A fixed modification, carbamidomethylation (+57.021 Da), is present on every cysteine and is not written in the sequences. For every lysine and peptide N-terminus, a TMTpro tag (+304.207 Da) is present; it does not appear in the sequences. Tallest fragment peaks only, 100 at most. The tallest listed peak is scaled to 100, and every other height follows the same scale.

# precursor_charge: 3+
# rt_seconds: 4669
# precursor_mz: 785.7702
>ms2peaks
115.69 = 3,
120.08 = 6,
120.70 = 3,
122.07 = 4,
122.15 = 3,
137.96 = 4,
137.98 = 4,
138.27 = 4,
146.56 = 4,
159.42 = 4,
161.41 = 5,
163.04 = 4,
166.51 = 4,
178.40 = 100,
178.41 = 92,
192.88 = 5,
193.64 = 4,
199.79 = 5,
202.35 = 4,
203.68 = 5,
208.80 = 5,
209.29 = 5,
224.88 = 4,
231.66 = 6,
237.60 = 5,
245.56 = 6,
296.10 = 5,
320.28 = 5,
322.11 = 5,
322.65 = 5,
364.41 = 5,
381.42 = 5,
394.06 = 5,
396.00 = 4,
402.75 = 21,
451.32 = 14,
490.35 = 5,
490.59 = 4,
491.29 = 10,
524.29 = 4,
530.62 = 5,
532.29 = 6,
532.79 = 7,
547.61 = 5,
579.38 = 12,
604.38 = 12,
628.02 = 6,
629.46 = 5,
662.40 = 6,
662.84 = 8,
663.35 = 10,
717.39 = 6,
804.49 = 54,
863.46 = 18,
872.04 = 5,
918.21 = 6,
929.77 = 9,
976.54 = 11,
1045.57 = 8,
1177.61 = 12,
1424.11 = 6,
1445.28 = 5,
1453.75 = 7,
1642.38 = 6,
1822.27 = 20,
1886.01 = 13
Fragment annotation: 451.32 is y1+ | 579.38 is y2+ | 804.49 is y4+ | 402.75 is y4++ | 491.29 is b1+ | 604.38 is b2+ | 863.46 is b5+ | 976.54 is b6+ | 1177.61 is b8+ | 1045.57 is b7-H2O+ | 120.08 is immonium F
Sequences that fit:
1) WIGSDLSNFGAVPQQK: very strong, 99%
Modifications: only the fixed ones; Formula: C95[13C]14H169N23[15N]4O30; Calculated monoisotopic mass: 2354.2880 Da; Precursor error: +0.3 ppm; Matched intensity: 27%; Bond coverage: 8 of 15; Protein: Transcription factor E2F6 (E2F6, O75461); Position in protein: 126-141; Precursor neutral mass: 2354.289 Da

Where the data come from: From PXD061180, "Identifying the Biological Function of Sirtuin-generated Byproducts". In terms of species, the sample is from Homo sapiens. Recorded for this sample: strain: HCT116; material: cell lysate; extract: soluble fraction after 48-58 °C heat gradient; multiplexed treatments: water control, O-acetyl-ADP-ribose, ADP-ribose, nicotinamide, NAD, AMP (1 mM each). The proteins had been digested by trypsin. MS instrument: Orbitrap Fusion Lumos | fragmentation: HCD.